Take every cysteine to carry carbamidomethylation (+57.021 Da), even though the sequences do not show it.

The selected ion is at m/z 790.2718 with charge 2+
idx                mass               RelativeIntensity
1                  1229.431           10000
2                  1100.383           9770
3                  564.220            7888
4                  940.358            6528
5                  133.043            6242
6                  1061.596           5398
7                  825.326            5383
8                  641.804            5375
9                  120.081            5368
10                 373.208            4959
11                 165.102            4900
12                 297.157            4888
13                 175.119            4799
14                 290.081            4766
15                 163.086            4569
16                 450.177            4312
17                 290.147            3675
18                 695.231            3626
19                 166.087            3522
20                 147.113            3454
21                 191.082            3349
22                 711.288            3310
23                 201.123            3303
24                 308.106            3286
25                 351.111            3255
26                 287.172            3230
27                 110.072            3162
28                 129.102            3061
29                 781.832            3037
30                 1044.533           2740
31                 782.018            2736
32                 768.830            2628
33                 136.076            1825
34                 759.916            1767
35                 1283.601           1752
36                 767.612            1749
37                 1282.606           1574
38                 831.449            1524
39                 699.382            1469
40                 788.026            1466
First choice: (+43.01)-FCECDNFNCDR (prob. 0.99)
Formula: C61H86N20O24S3 | Explained intensity: 54% | Protein match: Integrin beta-1 (ITGB1, P05556) | Observed mass: 1578.529 Da
Interpreted peaks:
120.08,immonium F
133.04,immonium C(cam)
163.09,a1
175.12,y1
191.08,b1
290.08,int(CE)
290.15,y2
351.11,b2
450.18,y3
564.22,y4
695.23,y10^2
711.29,y5
825.33,y6
940.36,y7
1100.38,y8
1229.43,y9

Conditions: Sample origin: Homo sapiens. Enzymatic digestion was performed using trypsin. The data were collected using HCD fragmentation.